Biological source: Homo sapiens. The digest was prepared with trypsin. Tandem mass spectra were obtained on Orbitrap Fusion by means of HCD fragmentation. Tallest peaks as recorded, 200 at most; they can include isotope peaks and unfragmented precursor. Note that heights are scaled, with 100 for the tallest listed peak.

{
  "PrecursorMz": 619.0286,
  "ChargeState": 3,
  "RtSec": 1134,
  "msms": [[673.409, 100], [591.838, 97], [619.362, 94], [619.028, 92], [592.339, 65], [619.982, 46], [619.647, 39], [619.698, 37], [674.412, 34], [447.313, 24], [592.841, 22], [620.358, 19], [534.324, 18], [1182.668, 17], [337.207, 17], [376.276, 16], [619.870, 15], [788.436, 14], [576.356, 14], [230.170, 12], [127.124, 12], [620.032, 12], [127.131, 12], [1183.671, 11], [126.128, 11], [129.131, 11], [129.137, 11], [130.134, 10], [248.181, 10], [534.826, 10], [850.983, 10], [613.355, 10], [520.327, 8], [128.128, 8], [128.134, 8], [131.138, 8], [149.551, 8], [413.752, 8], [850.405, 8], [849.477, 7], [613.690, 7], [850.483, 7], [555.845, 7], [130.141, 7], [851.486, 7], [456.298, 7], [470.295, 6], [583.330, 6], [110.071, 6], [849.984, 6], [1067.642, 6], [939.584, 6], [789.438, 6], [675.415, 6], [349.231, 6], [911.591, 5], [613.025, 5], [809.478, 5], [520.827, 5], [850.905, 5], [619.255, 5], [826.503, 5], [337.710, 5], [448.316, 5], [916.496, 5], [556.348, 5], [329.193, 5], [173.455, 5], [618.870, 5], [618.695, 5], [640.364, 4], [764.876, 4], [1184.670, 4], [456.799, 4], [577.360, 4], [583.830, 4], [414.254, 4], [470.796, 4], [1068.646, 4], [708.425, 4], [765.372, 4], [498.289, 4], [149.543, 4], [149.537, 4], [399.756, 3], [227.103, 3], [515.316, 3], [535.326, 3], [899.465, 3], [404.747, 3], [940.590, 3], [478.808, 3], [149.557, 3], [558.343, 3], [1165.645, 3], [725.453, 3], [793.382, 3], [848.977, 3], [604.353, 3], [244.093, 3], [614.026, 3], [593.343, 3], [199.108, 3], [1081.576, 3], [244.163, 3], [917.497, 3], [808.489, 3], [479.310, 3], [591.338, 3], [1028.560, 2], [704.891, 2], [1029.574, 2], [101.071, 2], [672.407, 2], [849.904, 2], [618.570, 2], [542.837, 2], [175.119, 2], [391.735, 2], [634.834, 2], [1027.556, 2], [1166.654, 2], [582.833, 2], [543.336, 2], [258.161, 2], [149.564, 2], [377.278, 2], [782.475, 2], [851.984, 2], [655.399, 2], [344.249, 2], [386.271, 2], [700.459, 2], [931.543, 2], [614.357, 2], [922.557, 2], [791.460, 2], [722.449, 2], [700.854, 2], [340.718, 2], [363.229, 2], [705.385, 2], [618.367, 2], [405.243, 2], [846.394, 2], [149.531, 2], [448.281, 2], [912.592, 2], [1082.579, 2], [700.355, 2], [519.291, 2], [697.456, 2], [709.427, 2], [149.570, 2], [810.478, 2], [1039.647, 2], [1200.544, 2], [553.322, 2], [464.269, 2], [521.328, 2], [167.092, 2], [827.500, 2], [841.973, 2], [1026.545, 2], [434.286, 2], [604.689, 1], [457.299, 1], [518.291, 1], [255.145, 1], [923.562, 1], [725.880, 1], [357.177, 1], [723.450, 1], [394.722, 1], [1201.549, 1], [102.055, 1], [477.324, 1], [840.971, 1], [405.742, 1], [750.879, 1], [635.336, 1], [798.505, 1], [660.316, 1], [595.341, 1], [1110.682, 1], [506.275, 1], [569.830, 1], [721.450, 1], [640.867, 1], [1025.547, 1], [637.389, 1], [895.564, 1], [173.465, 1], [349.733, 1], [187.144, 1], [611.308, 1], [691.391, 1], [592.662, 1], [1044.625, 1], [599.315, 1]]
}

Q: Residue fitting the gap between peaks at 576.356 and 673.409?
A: The spacing comes out at 97.053. That corresponds to proline (P), residue mass 97.053.

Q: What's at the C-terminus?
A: K, lysine.

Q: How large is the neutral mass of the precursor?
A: Subtract 1.00728 from the m/z and multiply the result by 3: 1854.064 Da.

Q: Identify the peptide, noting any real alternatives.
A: [+229.1629]-REPITLQDPEAK[+229.1629] (99%)

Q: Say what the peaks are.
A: 101.071 is imm(Q), 102.055 is imm(E), 126.128 is reporter ion, 127.124 is reporter ion, 127.131 is reporter ion, 128.128 is reporter ion, 128.134 is reporter ion, 129.131 is reporter ion, 129.137 is reporter ion, 130.134 is reporter ion, 130.141 is reporter ion, 131.138 is reporter ion, 199.108 is internal EP-CO, 227.103 is internal EP, 230.170 is intact tag, 244.093 is internal QD, 258.161 is b2++, 337.207 is y4++, 337.710 is y4++ iso1, 357.177 is internal LQD, 363.229 is b4++, 376.276 is y1, 377.278 is y1 iso1, 386.271 is b1, 394.722 is y5++, 404.747 is b5-H2O++, 405.243 is b5-NH3++, 405.742 is b5-NH3++ iso1, 413.752 is b5++, 414.254 is b5++ iso1, 447.313 is y2, 448.316 is y2 iso1, 470.295 is b6++, 470.796 is b6++ iso1, 498.289 is b2-NH3, 515.316 is b2, 534.324 is b7++, 534.826 is b7++ iso1, 535.326 is b7++ iso2, 558.343 is y3-H2O, 576.356 is y3, 577.360 is y3 iso1, 582.833 is b8-H2O++, 583.330 is b8-NH3++, 583.830 is b8-NH3++ iso1, 591.838 is b8++, 592.339 is b8++ iso1, 592.841 is b8++ iso2, 593.343 is b8++ iso3, 595.341 is b3-NH3, 613.025 is p-H2O+++, 613.355 is p-NH3+++, 613.690 is p-NH3+++ iso1, 614.026 is p-NH3+++ iso2, 614.357 is p-NH3+++ iso3, 619.028 is p+++, 619.362 is p+++ iso1, 619.698 is p+++ iso2, 620.032 is p+++ iso3, 640.364 is b9++, 640.867 is b9++ iso1, 655.399 is y4-H2O, 673.409 is y4, 674.412 is y4 iso1, 675.415 is y4 iso2, 697.456 is a4, 704.891 is b10++, 708.425 is b4-NH3, 709.427 is b4-NH3 iso1, 725.453 is b4, 788.436 is y5, 789.438 is y5 iso1, 798.505 is a5, 808.489 is b5-H2O, 809.478 is b5-NH3, 810.478 is b5-NH3 iso1, 826.503 is b5, 827.500 is b5 iso1, 899.465 is y6-NH3, 911.591 is a6, 912.592 is a6 iso1, 916.496 is y6, 917.497 is y6 iso1, 922.557 is b6-NH3, 923.562 is b6-NH3 iso1, 939.584 is b6, 940.590 is b6 iso1, 1039.647 is a7, 1067.642 is b7, 1068.646 is b7 iso1, 1165.645 is b8-NH3, 1166.654 is b8-NH3 iso1, 1182.668 is b8, 1183.671 is b8 iso1, 1184.670 is b8 iso2

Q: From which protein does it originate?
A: NADH-cytochrome b5 reductase 2 (CYB5R2, Q6BCY4), residues 6 to 17.